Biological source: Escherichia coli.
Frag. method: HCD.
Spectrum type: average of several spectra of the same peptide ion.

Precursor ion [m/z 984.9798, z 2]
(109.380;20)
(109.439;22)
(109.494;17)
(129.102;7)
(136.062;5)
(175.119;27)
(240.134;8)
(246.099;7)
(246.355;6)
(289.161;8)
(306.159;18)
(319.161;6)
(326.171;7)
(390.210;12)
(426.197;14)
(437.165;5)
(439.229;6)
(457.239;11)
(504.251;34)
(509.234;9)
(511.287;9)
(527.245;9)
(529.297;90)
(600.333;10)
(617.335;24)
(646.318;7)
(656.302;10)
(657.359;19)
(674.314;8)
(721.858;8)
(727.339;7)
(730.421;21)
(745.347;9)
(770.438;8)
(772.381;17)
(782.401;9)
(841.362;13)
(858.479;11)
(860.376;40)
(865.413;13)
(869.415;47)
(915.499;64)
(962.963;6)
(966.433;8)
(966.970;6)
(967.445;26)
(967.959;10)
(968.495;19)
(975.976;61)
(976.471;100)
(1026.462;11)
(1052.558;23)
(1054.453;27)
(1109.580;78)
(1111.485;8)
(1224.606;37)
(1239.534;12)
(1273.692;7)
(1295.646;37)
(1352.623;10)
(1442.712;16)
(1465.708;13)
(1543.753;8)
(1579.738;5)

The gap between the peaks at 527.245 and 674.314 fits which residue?
The gap comes to 147.069. The residue that fits is phenylalanine (F), residue mass 147.068.

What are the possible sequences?
Q[Gln->pyro-Glu]KGETFADGHGQLLNTNR [0.99]

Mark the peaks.
y1 = 175.12 | b2 = 240.13 | y2 = 289.16 | y3 = 390.21 | b4 = 426.20 | y4 = 504.25 | b5-H2O = 509.23 | b5 = 527.25 | y5 = 617.34 | a6 = 646.32 | b6-H2O = 656.30 | b6 = 674.31 | y13(2+) = 721.86 | b7-H2O = 727.34 | y6 = 730.42 | b7 = 745.35 | y14(2+) = 772.38 | y7 = 858.48 | b8 = 860.38 | y16(2+) = 865.41 | y8 = 915.50 | p-H2O(2+) = 975.98 | p-NH3(2+) = 976.47 | a10 = 1026.46 | y9 = 1052.56 | b10 = 1054.45 | y10 = 1109.58 | b11 = 1111.49 | y11 = 1224.61 | b12 = 1239.53 | y12 = 1295.65 | b13 = 1352.62 | y13 = 1442.71 | b14 = 1465.71 | y14 = 1543.75 | b15 = 1579.74